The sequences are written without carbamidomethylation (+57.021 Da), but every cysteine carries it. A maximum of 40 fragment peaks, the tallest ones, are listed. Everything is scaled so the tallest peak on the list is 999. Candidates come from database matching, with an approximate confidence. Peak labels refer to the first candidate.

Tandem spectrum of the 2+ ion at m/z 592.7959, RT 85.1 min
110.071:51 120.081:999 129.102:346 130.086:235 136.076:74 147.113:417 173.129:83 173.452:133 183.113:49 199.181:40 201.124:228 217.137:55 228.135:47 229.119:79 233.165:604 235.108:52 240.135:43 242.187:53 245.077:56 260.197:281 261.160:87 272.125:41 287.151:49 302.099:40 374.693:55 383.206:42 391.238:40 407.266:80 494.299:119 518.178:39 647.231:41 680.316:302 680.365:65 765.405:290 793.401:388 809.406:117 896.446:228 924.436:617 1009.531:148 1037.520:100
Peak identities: 120.081 (imm F) | 129.102 (y1-18) | 130.086 (y1-17) | 147.113 (y1) | 201.124 (int. LD-28) | 229.119 (int. LD) | 233.165 (a2) | 235.108 (int. SF) | 242.187 (y2-18) | 245.077 (int. DE) | 260.197 (y2) | 261.160 (b2) | 302.099 (int. DEG) | 407.266 (y3) | 494.299 (y4) | 680.365 (y6) | 809.406 (y7) | 924.436 (y8) | 1037.520 (y9)
Peptide candidates:
  FLDEGESFLK - 99%
Modifications: none
Calculated monoisotopic mass: 1183.5761 Da
Precursor error: +1.0 ppm
Share of listed intensity explained: 67%
Bonds covered: 8 of 9
Protein's organism: Fusobacterium nucleatum
Residues whose order the peaks leave open: G5-E6

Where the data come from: The sample was taken from Fusobacterium nucleatum subsp. nucleatum ATCC 23726. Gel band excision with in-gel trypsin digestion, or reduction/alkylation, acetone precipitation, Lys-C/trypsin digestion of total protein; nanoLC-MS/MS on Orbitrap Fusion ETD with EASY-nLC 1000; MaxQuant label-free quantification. Digestion enzyme: trypsin. For these measurements the instrument was Orbitrap Fusion and fragmentation was done by HCD.